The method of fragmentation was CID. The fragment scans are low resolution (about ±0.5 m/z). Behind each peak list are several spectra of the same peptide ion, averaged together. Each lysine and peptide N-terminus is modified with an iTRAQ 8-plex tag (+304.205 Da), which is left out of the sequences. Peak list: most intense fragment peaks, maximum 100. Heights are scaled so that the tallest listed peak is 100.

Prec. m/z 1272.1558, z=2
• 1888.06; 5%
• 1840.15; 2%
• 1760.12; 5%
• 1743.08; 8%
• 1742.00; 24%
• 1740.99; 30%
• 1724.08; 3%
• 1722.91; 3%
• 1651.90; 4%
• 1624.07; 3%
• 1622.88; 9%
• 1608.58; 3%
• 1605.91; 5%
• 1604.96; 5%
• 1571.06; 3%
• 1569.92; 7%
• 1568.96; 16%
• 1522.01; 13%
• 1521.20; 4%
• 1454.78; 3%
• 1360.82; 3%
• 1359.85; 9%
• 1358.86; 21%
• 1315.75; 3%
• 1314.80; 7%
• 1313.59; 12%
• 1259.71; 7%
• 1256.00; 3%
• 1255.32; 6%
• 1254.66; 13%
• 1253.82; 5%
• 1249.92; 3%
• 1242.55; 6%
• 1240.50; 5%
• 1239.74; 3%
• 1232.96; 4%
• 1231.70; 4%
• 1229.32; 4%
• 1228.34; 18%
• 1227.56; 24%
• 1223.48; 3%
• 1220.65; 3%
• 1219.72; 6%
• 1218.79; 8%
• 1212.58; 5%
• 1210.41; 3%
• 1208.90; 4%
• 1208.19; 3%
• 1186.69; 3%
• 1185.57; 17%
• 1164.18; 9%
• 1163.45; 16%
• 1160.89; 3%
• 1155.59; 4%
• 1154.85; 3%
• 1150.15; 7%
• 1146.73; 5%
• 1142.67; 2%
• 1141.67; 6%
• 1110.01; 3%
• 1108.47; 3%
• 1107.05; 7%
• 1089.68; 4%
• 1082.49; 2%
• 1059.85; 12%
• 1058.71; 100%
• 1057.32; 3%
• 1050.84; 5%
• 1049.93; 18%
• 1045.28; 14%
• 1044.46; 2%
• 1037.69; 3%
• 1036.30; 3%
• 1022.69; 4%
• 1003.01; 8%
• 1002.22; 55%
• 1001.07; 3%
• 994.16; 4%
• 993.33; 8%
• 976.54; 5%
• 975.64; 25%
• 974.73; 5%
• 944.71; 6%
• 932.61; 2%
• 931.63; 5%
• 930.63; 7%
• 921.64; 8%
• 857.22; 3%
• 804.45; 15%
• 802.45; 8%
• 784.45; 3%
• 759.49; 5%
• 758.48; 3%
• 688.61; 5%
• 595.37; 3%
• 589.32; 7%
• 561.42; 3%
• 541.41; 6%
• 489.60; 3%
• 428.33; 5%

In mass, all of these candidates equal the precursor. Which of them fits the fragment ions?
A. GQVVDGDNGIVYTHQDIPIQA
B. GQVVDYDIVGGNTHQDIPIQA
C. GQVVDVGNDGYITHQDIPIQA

A, peptide GQVVDGDNGIVYTHQDIPIQA. b and y ions that find a matching peak: 26 for A, 18 for B and 18 for C.

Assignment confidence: very strong, 99%
Ion assignments: 1058.71 is b17²⁺ | 1002.22 is b16²⁺ | 1740.99 is y16 | 975.64 is b7 | 1358.86 is b11 | 1185.57 is y10 | 1568.96 is y14 | 1522.01 is b12 | 1359.85 is b11 iso1 | 1622.88 is b13 | 993.33 is b16-H2O²⁺ | 921.64 is y8 | 1569.92 is y14 iso1 | 1259.71 is b10 | 541.41 is y5 | 1146.73 is b9 | 976.54 is b7 iso1 | 688.61 is b4 | 1760.12 is b14 | 428.33 is y4 | 1888.06 is b15 | 1604.96 is b13-H2O | 1089.68 is b8 | 1022.69 is y9 | 784.45 is y7 | 1722.91 is y16-H2O | 1724.08 is y16-H2O iso1 | 1624.07 is b13 iso1 | 1186.69 is y10 iso1 | 561.42 is a3